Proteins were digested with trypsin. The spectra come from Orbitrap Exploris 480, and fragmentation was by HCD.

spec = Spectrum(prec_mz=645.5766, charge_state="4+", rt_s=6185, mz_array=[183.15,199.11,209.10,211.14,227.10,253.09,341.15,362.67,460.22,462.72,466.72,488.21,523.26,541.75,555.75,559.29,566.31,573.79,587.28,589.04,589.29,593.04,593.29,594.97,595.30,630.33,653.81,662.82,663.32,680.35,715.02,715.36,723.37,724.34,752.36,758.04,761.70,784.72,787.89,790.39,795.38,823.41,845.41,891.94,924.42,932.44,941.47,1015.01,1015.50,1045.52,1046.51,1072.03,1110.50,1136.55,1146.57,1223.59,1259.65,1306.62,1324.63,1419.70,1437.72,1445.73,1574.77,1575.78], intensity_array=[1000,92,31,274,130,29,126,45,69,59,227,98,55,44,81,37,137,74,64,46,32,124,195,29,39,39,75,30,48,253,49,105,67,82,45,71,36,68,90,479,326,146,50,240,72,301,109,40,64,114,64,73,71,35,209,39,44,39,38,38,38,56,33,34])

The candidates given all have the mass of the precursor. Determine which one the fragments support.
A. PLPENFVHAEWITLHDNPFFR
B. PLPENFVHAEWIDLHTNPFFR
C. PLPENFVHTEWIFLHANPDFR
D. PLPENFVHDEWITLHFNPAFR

Select A (PLPENFVHAEWITLHDNPFFR). Counting the matched b and y ions gives 26 for A, 21 for B, 11 for C and 12 for D.

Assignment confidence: 99%
Peak identities:
- 183.15: a_2
- 199.11: internal-PE-28
- 209.10: internal-HA
- 211.14: b_2
- 227.10: internal-PE
- 253.09: internal-HD
- 341.15: internal-PEN
- 466.72: y_7^2
- 488.21: internal-PENF
- 523.26: y_8^2
- 566.31: y_4
- 573.79: y_9^2
- 587.28: internal-PENFV
- 593.04: y_19^4
- 593.29: y_19^4+i
- 594.97: y_14^3
- 595.30: y_14^3+i
- 630.33: y_10^2
- 663.32: y_5-17
- 680.35: y_5
- 715.02: y_17^3
- 715.36: y_17^3+i
- 723.37: y_11^2
- 724.34: internal-PENFVH
- 758.04: y_18^3
- 787.89: y_12^2
- 790.39: y_19^3
- 795.38: y_6
- 823.41: y_13^2
- 891.94: y_14^2
- 932.44: y_7
- 941.47: y_15^2
- 1015.01: y_16^2
- 1045.52: y_8
- 1072.03: y_17^2
- 1136.55: y_18^2
- 1146.57: y_9
- 1259.65: y_10
- 1445.73: y_11
- 1574.77: y_12
- 1575.78: y_12+i